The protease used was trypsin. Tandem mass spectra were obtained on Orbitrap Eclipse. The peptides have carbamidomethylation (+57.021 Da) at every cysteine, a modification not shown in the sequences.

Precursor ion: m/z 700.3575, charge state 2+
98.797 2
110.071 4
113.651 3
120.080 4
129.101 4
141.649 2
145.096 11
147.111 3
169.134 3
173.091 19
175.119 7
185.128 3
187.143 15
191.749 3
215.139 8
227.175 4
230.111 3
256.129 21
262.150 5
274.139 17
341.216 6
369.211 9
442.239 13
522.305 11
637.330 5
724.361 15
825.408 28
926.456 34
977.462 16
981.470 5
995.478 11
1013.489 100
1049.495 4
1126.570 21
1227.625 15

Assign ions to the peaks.
y_9 = 1013.489 | y_8 = 926.456 | y_7 = 825.408 | b_3-H2O = 256.129 | y_10 = 1126.570 | b_2 = 173.091 | b_3 = 274.139 | int. TL-CO = 187.143 | y_11 = 1227.625 | y_6 = 724.361 | a_2 = 145.096 | y_4 = 522.305 | y_9-H2O = 995.478 | b_4-H2O = 369.211 | int. TL = 215.139 | y_1 = 175.119 | y_2 = 262.150 | y_5 = 637.330 | imm(F) = 120.080

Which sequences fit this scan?
TATLSTTSDFLSR, 99%

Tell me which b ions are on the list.
b2 and b3.

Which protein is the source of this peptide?
Surface antigen repeat-containing protein (TGME49_213392, S8GRL1), residues 2155 to 2167.

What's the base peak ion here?
The ion observed at m/z 1013.489 is y_9. It represents the last 9 residues (STTSDFLSR), charge 1+.